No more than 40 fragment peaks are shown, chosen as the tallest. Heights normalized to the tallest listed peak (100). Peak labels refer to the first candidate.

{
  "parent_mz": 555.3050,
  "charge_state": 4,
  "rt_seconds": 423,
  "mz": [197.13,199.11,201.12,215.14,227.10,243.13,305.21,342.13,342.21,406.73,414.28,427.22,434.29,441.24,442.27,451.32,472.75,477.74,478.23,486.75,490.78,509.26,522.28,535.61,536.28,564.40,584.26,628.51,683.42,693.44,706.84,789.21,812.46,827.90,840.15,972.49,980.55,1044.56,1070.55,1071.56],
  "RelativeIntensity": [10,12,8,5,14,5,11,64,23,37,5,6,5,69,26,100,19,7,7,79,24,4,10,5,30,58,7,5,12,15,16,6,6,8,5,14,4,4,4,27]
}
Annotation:
y(1) +K[+304.2071]	451.32
y(2) +L	564.40
y(3) +E	693.44
b(1) +[+304.2071]-H	442.27
b(3) +IQ	683.42
b(3)^2	342.21
b(4) +E	812.46
b(4)^2	406.73
b(5) +C[+57.0215]	972.49
b(5)^2	486.75
b(6) +V	1071.56
b(6)^2	536.28
b(9)^2 +PED	706.84
b(11)^2 +LE	827.90
y(1)-NH3	434.29
b(5)-H2O^2	477.74
b(5)-NH3^2	478.23
a(1)	414.28
int VP	197.13
int PE-CO	199.11
int LE-CO	215.14
int PE	227.10
int LE	243.13
int PED	342.13
int PEDLE	584.26
intact tag	305.21
Leading candidate: [+304.2071]-HIQEC[+57.0215]VPEDLELK[+304.2071]
Conf.: almost certain
Chemical formula: C85[13C]14H162N20[15N]4O30S; Error: -2.3 ppm; Intensity explained: 78%; Bond coverage: 9 of 12; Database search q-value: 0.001; Source protein: Lambda-crystallin homolog (CRYL1, Q9Y2S2); Residues: 90-102; Residues whose order the peaks leave open: I2-Q3, P7-D9

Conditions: The analysed material came from Homo sapiens. Sample conditions: run type: fraction series; material: spinal cord tissue; extract: high-pH reversed-phase peptide fraction; fraction: 57. Proteins were cut into peptides with trypsin. Fragmentation was carried out by HCD, with Orbitrap Astral as the instrument.